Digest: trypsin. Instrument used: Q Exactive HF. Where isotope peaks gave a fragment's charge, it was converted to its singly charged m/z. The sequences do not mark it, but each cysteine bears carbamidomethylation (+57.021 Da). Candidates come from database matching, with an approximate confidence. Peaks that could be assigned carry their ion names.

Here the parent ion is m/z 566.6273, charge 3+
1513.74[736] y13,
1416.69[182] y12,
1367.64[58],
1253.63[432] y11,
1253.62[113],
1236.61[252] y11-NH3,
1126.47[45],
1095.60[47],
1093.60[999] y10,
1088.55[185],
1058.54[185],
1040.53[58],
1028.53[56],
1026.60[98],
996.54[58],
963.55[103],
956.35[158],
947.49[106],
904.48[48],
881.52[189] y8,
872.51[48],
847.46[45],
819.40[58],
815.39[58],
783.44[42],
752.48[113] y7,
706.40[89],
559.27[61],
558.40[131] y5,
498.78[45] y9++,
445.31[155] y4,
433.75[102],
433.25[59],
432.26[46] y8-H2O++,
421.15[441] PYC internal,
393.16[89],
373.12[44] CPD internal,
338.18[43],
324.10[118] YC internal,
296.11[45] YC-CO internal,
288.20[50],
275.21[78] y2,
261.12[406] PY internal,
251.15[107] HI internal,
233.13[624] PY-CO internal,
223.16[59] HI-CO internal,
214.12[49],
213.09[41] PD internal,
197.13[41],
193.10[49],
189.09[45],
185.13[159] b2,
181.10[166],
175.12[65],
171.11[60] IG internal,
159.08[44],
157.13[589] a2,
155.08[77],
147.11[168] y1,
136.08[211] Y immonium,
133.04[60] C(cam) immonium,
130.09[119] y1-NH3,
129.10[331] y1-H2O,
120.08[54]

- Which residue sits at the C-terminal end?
  K, that is, lysine.

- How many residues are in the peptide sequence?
  It has 15 residues.

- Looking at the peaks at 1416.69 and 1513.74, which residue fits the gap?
  Gap: 97.05 | Match: proline (P) | Residue mass: 97.05

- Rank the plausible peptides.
  ALPYCPDEGHIGLKK
ID confidence: high